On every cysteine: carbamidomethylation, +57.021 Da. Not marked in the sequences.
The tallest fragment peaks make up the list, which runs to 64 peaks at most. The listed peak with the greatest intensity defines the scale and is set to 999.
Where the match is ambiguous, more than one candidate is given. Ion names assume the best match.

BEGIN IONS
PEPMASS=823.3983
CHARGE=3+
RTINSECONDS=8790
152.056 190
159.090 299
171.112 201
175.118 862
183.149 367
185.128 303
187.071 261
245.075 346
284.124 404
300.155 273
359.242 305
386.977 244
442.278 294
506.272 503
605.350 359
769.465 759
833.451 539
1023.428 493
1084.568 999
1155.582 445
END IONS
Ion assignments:
- 175.118: y1 +R
- 359.242: y3 +AL
- 506.272: y4 +M[+15.9949]
- 605.350: y5 +V
- 833.451: y7 +DL
- 1023.428: b10
- 442.278: y4-64
- 1084.568: y10-64
- 300.155: int. ADL
Peptide candidates: {"VSTTDEGFADLLADEADLVM[+15.9949]ALR": 0.90}
Mods: oxidation on M20 | Elemental formula: C105H170N26O40S | Theoretical neutral mass: 2467.1788 Da | Bond coverage: 6 of 22 | Neutral mass: 2467.173 Da | Residues whose order the peaks leave open: V1-D10, L11-A16, D17-L18, A21-L22

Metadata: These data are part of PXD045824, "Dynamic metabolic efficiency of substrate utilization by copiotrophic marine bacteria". Organisms in this study: Alteromonas macleodii and Ruegeria pomeroyi DSS-3. Digestion: trypsin. Mass spectrometer used: Orbitrap Fusion.